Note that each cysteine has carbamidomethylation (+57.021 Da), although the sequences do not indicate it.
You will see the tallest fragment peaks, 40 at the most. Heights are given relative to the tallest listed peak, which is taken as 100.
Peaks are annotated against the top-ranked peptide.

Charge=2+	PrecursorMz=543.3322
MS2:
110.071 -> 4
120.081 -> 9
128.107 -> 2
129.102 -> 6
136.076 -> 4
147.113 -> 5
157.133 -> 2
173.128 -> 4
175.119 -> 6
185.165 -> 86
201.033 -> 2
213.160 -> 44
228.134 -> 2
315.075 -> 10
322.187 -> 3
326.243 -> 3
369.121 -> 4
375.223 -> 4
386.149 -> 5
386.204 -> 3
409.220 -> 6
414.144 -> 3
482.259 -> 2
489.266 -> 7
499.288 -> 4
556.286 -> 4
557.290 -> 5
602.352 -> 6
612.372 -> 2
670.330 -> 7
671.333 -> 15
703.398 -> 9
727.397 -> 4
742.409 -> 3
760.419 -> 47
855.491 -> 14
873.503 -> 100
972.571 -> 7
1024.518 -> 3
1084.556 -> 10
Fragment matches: 147.113 -> y1 +K, 375.223 -> y3 +LD, 489.266 -> y4 +N, 602.352 -> y5 +L, 703.398 -> y6 +T, 760.419 -> y7 +G, 873.503 -> y8 +L, 972.571 -> y9 +V, 213.160 -> b2 +LV, 326.243 -> b3 +L, 129.102 -> y1-H2O, 742.409 -> y7-H2O, 855.491 -> y8-H2O, 185.165 -> a2, 228.134 -> int LN, 386.204 -> int GTLN
Best hit: LVLGTLNLDK
Match confidence: confident
Modified residues: none
Theoretical neutral mass: 1084.6492 Da
Precursor mass error: +0.6 ppm
Matched intensity: 74%
Bond coverage: 8 of 9
Observed mass: 1084.650 Da

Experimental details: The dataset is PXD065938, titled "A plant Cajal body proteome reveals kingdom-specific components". This sample is of Nicotiana benthamiana origin. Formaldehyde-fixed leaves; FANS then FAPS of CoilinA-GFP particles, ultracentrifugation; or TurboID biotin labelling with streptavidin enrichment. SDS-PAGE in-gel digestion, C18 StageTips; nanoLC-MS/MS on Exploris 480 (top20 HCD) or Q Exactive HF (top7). Recorded for this sample: material: leaf nuclear fractions and isolated Cajal bodies; extract: fluorescence-activated sorted nuclei and particles, crosslink reversed; method: label-free, Orbitrap Exploris 480, top20 HCD; pooled peak list. The digestion used trypsin. Fragment m/z values are singly charged equivalents where a charge could be assigned, and as recorded otherwise.